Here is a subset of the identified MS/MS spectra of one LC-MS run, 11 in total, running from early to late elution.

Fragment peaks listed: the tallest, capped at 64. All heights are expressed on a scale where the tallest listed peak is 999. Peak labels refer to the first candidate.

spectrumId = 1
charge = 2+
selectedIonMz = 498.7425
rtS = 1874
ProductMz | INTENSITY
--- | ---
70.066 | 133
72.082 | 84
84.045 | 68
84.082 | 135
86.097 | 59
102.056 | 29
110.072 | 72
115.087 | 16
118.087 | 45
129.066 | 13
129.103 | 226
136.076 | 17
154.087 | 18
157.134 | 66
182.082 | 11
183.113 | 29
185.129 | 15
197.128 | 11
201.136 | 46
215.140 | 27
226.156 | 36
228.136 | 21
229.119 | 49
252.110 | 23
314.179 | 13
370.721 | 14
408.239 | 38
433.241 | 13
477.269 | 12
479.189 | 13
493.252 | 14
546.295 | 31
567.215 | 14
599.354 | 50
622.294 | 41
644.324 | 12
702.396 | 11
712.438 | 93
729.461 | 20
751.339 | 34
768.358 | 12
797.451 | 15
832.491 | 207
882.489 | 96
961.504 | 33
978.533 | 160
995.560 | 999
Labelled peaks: 118.087 y1 +V | 185.129 b2 +AL | 493.252 b5 +NHG | 622.294 b6 +E | 751.339 b7 +E | 228.136 y2-H2O | 229.119 y2-NH3 | 157.134 a2 | 72.082 imm(V) | 84.045 imm(E-H2O) | 86.097 imm(L/I) | 102.056 imm(E) | 110.072 imm(H)
Matches:
1. ALNHGEEQV 90%

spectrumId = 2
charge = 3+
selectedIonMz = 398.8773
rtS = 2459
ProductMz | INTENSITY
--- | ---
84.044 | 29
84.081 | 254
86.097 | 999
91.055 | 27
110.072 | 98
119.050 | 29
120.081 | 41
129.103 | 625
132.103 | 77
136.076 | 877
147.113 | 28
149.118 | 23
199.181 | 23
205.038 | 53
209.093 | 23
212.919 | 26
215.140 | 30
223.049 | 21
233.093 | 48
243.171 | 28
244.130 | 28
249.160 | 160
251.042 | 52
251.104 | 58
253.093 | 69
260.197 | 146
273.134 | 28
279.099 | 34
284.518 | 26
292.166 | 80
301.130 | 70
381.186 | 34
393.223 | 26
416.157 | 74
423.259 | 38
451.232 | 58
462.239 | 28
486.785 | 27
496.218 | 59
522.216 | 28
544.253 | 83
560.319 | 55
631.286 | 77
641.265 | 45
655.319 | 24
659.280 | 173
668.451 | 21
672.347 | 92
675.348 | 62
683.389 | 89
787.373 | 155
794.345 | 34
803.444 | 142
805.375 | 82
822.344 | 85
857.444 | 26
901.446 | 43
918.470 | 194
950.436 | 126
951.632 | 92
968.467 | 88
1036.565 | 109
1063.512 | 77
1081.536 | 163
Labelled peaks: 132.103 y1 +L | 260.197 y2 +K | 423.259 y3 +Y | 560.319 y4 +H | 675.348 y5 +D | 803.444 y6 +K | 918.470 y7 +D | 1081.536 y8 +Y | 1063.512 b8 | 243.171 y2-NH3 | 393.223 y6-H2O++ | 901.446 y7-NH3 | 451.232 y7-NH3++ | 249.160 a2 | 244.130 internal DK | 251.104 internal YD-CO | 253.093 internal DH | 273.134 internal HY-CO | 279.099 internal YD | 292.166 internal YK | 301.130 internal HY | 381.186 internal KDH | 416.157 internal DHY | 496.218 internal DKDH | 544.253 internal KDHY | 84.081 imm(K-NH3) | 86.097 imm(L/I) | 110.072 imm(H) | 136.076 imm(Y)
Matches:
1. LYDKDHYKL 99%

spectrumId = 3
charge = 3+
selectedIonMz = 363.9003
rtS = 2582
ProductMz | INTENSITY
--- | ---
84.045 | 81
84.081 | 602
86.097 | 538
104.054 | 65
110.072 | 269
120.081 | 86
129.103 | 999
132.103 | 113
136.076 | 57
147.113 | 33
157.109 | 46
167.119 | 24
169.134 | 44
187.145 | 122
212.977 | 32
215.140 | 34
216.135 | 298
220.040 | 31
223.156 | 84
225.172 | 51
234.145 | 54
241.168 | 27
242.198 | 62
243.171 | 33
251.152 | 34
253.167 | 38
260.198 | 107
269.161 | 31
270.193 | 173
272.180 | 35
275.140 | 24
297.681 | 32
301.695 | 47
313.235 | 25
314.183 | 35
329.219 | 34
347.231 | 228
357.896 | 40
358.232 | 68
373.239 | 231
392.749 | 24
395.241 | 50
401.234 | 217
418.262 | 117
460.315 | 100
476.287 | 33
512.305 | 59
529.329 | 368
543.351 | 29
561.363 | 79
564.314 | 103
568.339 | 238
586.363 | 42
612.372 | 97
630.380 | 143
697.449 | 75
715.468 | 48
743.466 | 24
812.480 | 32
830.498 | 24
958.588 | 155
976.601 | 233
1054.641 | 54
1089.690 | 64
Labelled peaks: 132.103 y1 +L | 260.198 y2 +K | 347.231 y3 +S | 460.315 y4 +L | 561.363 y5 +T | 270.193 b2 +RL | 401.234 b3 +M | 529.329 b4 +K | 630.380 b5 +T | 743.466 b6 +L | 830.498 b7 +S | 958.588 b8 +K | 243.171 y2-NH3 | 329.219 y3-H2O | 543.351 y5-H2O | 272.180 y5-H2O++ | 253.167 b2-NH3 | 512.305 b4-NH3 | 612.372 b5-H2O | 812.480 b7-H2O | 242.198 a2 | 373.239 a3 | 715.468 a6 | 357.896 precursor-H2O+++ | 1089.690 precursor | 187.145 internal TL-CO | 215.140 internal TL | 216.135 internal SK | 84.081 imm(K-NH3) | 86.097 imm(L/I) | 104.054 imm(M)
Matches:
1. RLMKTLSKL 99%

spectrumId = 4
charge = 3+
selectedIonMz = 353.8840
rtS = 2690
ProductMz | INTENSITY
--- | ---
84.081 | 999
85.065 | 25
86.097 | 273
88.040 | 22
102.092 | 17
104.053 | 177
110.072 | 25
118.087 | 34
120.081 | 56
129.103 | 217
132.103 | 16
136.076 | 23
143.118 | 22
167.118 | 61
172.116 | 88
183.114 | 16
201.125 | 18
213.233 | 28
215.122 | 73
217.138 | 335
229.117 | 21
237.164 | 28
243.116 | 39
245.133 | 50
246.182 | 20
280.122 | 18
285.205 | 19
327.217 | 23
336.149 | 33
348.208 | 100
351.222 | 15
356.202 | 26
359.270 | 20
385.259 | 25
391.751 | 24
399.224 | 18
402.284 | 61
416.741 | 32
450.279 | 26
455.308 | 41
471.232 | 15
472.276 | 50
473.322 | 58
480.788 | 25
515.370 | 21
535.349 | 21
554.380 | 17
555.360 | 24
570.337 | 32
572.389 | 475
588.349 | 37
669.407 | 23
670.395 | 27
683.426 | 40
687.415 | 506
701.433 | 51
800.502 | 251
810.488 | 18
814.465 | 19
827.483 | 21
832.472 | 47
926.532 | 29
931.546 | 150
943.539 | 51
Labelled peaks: 118.087 y1 +V | 246.182 y2 +K | 402.284 y3 +R | 515.370 y4 +L | 572.389 y5 +G | 687.415 y6 +D | 800.502 y7 +L | 931.546 y8 +M | 814.465 b7 | 385.259 y3-NH3 | 555.360 y5-NH3 | 669.407 y6-H2O | 670.395 y6-NH3 | 391.751 y7-H2O++ | 243.116 b2-NH3 | 356.202 b3-NH3 | 471.232 b4-NH3 | 399.224 b7-NH3++ | 348.208 precursor-NH3+++ | 201.125 internal LD-CO | 217.138 internal ML-CO | 229.117 internal LD | 245.133 internal ML | 285.205 internal RK | 327.217 internal GLR | 455.308 internal GLRK | 84.081 imm(K-NH3) | 86.097 imm(L/I) | 88.040 imm(D) | 104.053 imm(M)
Matches:
1. KMLDGLRKV 99%

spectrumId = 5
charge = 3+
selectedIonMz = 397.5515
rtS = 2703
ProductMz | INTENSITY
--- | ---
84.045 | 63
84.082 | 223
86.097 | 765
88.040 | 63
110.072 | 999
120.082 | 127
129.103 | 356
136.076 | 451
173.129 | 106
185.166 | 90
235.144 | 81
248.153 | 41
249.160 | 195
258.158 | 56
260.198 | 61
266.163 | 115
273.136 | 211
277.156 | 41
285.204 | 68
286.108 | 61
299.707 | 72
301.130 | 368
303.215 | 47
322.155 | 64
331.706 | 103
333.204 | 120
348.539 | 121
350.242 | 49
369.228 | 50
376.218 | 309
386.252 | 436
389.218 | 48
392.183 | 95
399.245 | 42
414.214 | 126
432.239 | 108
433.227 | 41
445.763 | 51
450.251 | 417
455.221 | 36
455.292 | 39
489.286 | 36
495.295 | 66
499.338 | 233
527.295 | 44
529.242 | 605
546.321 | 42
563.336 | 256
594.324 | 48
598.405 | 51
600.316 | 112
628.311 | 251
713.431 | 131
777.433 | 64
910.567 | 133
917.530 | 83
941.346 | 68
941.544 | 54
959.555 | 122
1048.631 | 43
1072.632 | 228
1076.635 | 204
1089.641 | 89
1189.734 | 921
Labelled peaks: 322.155 y2 +RM[Oxidation] | 450.251 y3 +K | 563.336 y4 +I | 331.706 y5++ +V | 777.433 y6 +D | 389.218 y6++ | 445.763 y7++ +L | 527.295 y8++ +Y | 301.130 b2 +HY | 414.214 b3 +L | 529.242 b4 +D | 628.311 b5 +V | 258.158 y2-CH4SO | 386.252 y3-CH4SO | 432.239 y3-H2O | 433.227 y3-NH3 | 499.338 y4-CH4SO | 598.405 y5-CH4SO | 299.707 y5-CH4SO++ | 713.431 y6-CH4SO | 495.295 y8-CH4SO++ | 273.136 a2 | 600.316 a5 | 376.218 precursor-CH4SO+++ | 249.160 internal YL-CO | 277.156 internal YL | 285.204 internal KR | 392.183 internal YLD | 84.082 imm(K-NH3) | 86.097 imm(L/I) | 88.040 imm(D) | 110.072 imm(H) | 136.076 imm(Y)
Matches:
1. HYLDVIKRM[Oxidation] 99%

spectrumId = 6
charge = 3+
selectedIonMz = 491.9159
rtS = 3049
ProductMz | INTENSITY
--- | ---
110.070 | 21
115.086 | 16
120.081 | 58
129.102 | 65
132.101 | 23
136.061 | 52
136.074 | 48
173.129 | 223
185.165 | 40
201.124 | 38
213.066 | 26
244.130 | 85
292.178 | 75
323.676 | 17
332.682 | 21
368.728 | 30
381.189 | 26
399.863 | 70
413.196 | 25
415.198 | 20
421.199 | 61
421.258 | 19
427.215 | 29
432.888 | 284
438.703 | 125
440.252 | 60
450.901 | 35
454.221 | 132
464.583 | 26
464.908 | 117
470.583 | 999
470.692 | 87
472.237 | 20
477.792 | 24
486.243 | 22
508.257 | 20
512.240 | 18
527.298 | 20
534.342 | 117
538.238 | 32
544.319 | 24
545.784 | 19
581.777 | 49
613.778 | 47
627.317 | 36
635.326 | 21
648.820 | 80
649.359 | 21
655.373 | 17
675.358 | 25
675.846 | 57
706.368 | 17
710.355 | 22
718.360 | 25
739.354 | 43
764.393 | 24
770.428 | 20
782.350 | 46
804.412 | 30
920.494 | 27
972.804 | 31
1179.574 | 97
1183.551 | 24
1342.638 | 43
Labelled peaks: 132.101 y1 +L | 534.342 y4 +FRV | 649.359 y5 +D | 764.393 y6 +D | 920.494 y7 +R | 470.692 b7++ | 1342.638 b10 +FRV | 613.778 b9-NH3++ | 292.178 a2 | 470.583 precursor-CH4SO+++ | 486.243 precursor-NH3+++ | 120.081 imm(F) | 136.074 imm(Y)
Matches:
1. RYM[Oxidation]SRDDFRVL 90%

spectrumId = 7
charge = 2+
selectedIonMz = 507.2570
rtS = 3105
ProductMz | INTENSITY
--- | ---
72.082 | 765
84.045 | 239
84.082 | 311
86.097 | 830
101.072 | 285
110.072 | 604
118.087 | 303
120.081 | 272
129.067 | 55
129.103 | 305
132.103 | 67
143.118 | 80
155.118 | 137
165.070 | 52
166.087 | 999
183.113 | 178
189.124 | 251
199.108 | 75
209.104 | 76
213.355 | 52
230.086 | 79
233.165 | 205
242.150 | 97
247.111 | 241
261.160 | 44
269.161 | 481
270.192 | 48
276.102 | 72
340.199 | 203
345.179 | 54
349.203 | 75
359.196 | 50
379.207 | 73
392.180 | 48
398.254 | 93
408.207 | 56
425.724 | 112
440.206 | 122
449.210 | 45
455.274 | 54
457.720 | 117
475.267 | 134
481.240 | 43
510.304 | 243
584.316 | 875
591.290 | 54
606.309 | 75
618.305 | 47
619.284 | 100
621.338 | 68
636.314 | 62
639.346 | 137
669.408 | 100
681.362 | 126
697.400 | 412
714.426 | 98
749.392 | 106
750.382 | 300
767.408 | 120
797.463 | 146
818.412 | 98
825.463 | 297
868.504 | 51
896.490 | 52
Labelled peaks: 132.103 y1 +I | 269.161 y2 +H | 340.199 y3 +A | 510.304 y5 +GL | 639.346 y6 +E | 767.408 y7 +Q | 457.720 y8++ +M[Oxidation] | 247.111 b2 +VM[Oxidation] | 621.338 y6-H2O | 749.392 y7-H2O | 750.382 y7-NH3 | 425.724 y8-CH4SO++ | 449.210 y8-NH3++ | 183.113 b2-CH4SO | 681.362 b7-CH4SO | 818.412 b8-CH4SO | 242.150 internal GLA | 379.207 internal GLAH | 72.082 imm(V) | 84.045 imm(E-H2O) | 86.097 imm(L/I) | 101.072 imm(Q) | 110.072 imm(H)
Matches:
1. VM[Oxidation]QEGLAHI 90%

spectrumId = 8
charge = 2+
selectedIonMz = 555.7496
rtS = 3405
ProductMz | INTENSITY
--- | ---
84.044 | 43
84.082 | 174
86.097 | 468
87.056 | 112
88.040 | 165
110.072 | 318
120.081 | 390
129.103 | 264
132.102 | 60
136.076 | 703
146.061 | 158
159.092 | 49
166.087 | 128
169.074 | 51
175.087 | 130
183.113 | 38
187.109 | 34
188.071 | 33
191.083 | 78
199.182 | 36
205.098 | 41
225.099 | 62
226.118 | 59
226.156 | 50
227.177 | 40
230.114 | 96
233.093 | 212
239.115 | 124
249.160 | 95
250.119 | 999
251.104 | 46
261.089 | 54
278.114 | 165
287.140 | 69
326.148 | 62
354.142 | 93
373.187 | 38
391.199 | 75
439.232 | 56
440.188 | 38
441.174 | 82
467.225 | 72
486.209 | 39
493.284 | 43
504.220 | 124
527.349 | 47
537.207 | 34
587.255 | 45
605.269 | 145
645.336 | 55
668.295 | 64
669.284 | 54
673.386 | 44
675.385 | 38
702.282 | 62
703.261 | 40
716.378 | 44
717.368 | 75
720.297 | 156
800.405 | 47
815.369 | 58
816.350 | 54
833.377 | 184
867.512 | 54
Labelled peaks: 166.087 y1 +F | 504.220 y4 +HSN | 605.269 y5 +T | 720.297 y6 +D | 833.377 y7 +L | 278.114 b2 +NY | 391.199 b3 +L | 486.209 y4-H2O | 587.255 y5-H2O | 702.282 y6-H2O | 815.369 y7-H2O | 816.350 y7-NH3 | 261.089 b2-NH3 | 373.187 b3-H2O | 87.056 a1 | 250.119 a2 | 225.099 internal HS | 239.115 internal TH | 326.148 internal THS | 354.142 internal DTH | 440.188 internal THSN | 441.174 internal DTHS | 467.225 internal LDTH | 86.097 imm(L/I) | 88.040 imm(D) | 110.072 imm(H) | 120.081 imm(F) | 136.076 imm(Y)
Matches:
1. NYLDTHSNF 99%

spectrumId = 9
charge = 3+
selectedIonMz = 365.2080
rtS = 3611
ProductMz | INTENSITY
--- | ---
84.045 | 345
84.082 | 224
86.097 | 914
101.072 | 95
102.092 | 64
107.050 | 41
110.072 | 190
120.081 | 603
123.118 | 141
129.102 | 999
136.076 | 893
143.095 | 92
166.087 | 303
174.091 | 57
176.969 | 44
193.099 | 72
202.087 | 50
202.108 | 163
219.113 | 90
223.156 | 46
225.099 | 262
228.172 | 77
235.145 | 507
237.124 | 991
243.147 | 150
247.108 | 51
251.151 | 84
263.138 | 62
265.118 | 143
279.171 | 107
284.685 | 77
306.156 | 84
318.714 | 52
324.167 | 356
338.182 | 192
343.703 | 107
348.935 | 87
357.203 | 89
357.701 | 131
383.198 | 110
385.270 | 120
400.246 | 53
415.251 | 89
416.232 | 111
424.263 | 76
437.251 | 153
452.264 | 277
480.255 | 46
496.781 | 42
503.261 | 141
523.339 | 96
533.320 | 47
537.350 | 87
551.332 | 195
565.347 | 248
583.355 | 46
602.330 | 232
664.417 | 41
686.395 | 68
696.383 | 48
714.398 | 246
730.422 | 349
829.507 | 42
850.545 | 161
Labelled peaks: 166.087 y1 +F | 279.171 y2 +I | 416.232 y3 +H | 503.261 y4 +S | 602.330 y5 +V | 730.422 y6 +K | 415.251 y7++ +V | 496.781 y8++ +Y | 265.118 b2 +TY | 357.203 y6-NH3++ | 247.108 b2-H2O | 237.124 a2 | 223.156 internal HI-CO | 225.099 internal SH | 228.172 internal VK | 235.145 internal YV-CO | 251.151 internal HI | 263.138 internal YV | 306.156 internal VSH-H2O | 324.167 internal VSH | 338.182 internal SHI | 437.251 internal VSHI | 452.264 internal KVSH | 84.082 imm(K-NH3) | 86.097 imm(L/I) | 110.072 imm(H) | 120.081 imm(F) | 136.076 imm(Y)
Matches:
1. TYVKVSHIF 99%

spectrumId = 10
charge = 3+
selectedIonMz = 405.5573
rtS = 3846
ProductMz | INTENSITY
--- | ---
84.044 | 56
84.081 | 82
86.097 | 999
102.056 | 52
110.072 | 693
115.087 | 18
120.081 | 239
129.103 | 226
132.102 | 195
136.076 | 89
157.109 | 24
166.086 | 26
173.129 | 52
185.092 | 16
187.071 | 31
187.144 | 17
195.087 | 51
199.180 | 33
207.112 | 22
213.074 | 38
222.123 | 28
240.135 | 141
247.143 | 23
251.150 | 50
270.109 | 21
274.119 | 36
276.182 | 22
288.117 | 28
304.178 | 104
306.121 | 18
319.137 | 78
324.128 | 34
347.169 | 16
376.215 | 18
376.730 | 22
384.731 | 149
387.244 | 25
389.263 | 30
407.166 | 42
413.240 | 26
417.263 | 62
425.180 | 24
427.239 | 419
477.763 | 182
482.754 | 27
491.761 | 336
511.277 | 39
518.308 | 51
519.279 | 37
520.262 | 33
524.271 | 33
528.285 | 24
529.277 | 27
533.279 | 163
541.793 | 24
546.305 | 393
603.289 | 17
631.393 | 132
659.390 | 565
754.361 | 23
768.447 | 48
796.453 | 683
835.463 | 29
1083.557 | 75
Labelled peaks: 132.102 y1 +I | 304.178 b2 +RF | 417.263 b3 +L | 546.305 b4 +E | 659.390 b5 +I | 796.453 b6 +H | 427.239 b7++ +G | 491.761 b8++ +E | 1083.557 b9 +T | 529.277 b4-NH3 | 835.463 b7-H2O | 482.754 b8-H2O++ | 533.279 b9-H2O++ | 276.182 a2 | 389.263 a3 | 518.308 a4 | 631.393 a5 | 187.071 internal GE | 195.087 internal HG | 251.150 internal IH | 270.109 internal GET-H2O | 288.117 internal GET | 425.180 internal HGET | 84.044 imm(E-H2O) | 86.097 imm(L/I) | 102.056 imm(E) | 110.072 imm(H) | 120.081 imm(F)
Matches:
1. RFLEIHGETI 99%

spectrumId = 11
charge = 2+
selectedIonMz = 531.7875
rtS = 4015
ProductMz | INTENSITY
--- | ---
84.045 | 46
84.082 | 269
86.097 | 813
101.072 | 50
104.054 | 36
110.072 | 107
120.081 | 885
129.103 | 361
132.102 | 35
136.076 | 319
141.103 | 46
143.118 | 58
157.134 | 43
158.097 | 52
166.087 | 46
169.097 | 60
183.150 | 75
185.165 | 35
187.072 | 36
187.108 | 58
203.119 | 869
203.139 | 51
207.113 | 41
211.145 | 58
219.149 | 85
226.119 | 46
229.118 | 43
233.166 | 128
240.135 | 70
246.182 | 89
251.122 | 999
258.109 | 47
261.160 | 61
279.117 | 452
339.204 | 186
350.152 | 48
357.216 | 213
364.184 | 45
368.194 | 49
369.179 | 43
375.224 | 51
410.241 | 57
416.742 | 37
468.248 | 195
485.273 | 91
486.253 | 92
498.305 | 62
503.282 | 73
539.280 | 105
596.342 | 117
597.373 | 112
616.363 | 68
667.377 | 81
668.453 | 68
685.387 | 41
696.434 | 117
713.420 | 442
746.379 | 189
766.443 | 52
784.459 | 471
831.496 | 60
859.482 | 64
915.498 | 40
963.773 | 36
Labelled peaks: 246.182 y2 +KV | 375.224 y3 +E | 503.282 y4 +Q | 616.363 y5 +L | 713.420 y6 +P | 357.216 y6++ | 784.459 y7 +A | 915.498 y8 +M | 279.117 b2 +FM | 350.152 b3 +A | 485.273 y4-H2O | 486.253 y4-NH3 | 766.443 y7-H2O | 251.122 a2 | 141.103 internal AP-CO | 169.097 internal AP | 183.150 internal PL-CO | 211.145 internal PL | 258.109 internal QE | 339.204 internal PLQ | 410.241 internal APLQ | 468.248 internal PLQE | 596.342 internal PLQEK | 84.045 imm(E-H2O) | 84.082 imm(K-NH3) | 86.097 imm(L/I) | 101.072 imm(Q) | 104.054 imm(M) | 120.081 imm(F)
Matches:
1. FMAPLQEKV 99%

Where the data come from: The sample analysed here came from Homo sapiens. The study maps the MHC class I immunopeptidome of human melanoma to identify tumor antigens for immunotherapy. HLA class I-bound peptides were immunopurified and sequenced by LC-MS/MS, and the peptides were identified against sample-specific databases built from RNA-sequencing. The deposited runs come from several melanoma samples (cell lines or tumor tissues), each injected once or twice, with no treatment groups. Experimental condition: extract: MHC class I immunoprecipitated peptides. The samples were not digested with a protease. MS used: orbitrap.